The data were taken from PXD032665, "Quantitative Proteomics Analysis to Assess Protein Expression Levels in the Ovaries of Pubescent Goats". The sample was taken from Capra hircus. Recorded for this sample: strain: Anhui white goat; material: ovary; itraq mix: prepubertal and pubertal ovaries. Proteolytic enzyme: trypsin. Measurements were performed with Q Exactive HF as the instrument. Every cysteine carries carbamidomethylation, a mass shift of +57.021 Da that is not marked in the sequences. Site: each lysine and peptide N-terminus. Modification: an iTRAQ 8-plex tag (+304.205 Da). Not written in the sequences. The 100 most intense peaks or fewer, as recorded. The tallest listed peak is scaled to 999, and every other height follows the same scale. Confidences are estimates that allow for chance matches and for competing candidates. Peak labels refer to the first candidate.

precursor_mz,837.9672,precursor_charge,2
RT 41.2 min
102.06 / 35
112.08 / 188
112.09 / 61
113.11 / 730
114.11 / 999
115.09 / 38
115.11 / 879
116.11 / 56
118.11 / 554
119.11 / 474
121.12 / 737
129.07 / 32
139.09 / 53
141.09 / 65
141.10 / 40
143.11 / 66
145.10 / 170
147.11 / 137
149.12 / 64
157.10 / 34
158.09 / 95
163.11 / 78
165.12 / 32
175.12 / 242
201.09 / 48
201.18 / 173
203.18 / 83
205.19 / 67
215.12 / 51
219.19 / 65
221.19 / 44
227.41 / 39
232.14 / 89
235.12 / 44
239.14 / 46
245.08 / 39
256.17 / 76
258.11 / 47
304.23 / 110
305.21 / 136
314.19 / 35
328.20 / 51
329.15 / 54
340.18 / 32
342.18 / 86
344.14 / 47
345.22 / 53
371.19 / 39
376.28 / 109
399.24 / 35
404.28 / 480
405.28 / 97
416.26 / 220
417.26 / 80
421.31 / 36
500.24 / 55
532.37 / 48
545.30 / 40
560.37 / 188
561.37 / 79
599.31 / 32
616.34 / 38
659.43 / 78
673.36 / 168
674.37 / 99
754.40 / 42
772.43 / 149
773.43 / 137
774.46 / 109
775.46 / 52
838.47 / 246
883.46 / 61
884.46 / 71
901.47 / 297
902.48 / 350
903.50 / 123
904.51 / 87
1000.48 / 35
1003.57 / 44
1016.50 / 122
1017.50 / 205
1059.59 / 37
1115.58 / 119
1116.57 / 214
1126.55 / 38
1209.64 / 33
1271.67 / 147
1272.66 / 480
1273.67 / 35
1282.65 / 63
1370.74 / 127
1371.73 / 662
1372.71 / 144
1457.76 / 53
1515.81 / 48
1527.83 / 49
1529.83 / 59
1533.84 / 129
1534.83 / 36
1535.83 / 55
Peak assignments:
y1: 175.12
y3: 416.26
y4: 545.30
y5: 616.34
y6: 772.43
y7: 901.47
y10: 1271.67
b1: 404.28
b4: 774.46
b5: 903.50
b6: 1059.59
y1-NH3: 158.09
y3-NH3: 399.24
y5-NH3: 599.31
y7-H2O: 883.46
y7-NH3: 884.46
b9-NH3: 1370.74
a1: 376.28
internal AEQ: 329.15
internal QLE: 371.19
internal QLEE: 500.24
imm. E: 102.06
imm. R-NH3: 112.09
tag reporter: 113.11
tag reporter: 114.11
tag reporter: 115.11
tag reporter: 116.11
tag reporter: 118.11
tag reporter: 119.11
tag reporter: 121.12
b1 iso1: 405.28
y3 iso1: 417.26
y6 iso1: 773.43
b4 iso1: 775.46
b5 iso1: 904.51
Peptide matches: {"VQLEERAEQIR": 0.99}
PTMs: only the fixed ones; Elemental formula: C64[13C]7H123N22[15N]O23; Calculated mass: 1673.9367 Da; Mass error: -10.1 ppm; Matched intensity: 54%; Backbone bonds with an ion: 7 of 10; Observed mass: 1673.920 Da; Order taken from the database: Q2-E4, Q9-I10